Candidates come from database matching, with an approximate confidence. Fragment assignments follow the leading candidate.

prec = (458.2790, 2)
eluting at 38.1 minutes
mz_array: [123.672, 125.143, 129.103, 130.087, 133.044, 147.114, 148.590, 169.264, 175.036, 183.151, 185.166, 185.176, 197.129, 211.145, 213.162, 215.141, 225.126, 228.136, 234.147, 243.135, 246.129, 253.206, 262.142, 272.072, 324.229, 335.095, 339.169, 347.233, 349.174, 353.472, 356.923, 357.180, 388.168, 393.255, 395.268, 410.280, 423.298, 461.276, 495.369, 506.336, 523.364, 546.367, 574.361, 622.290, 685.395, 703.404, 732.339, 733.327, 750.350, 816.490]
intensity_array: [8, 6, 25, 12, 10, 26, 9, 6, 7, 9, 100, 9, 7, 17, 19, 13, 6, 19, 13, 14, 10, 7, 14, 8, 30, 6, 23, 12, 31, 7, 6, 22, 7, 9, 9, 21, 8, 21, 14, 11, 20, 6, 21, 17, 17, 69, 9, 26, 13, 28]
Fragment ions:
129.103 y1-H2O
130.087 y1-NH3
147.114 y1
185.166 a2
213.162 b2
215.141 internal-IE-CO
225.126 internal-IE-H2O
228.136 internal-LN
234.147 y2
243.135 internal-IE
339.169 internal-ELN-H2O
347.233 y3
357.180 internal-ELN
461.276 y4
574.361 y5
685.395 y6-H2O
703.404 y6
816.490 y7
Proposed sequence: VIELNLSK
Conf.: 0.99
Not ruled out: none found
PTMs: none | Precursor error: -0.3 ppm | Protein: Mediator of RNA polymerase II transcription subunit 1 (LOC113498586, A0A7E5W2F2) | Protein positions: 393-400 | Protein's organism: Trichoplusia ni | Neutral mass: 914.543 Da | Order taken from the database: none

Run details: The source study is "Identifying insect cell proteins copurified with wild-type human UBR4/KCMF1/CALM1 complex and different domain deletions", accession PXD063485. Sampled organism(s): Trichoplusia ni. Sample details: strain: High Five cells; material: purified recombinant human UBR4/KCMF1/CALM1 complex with copurified insect proteins; extract: HisTrap affinity and size-exclusion purification. The sample was digested using trypsin. These are HCD spectra acquired on Orbitrap Exploris 480.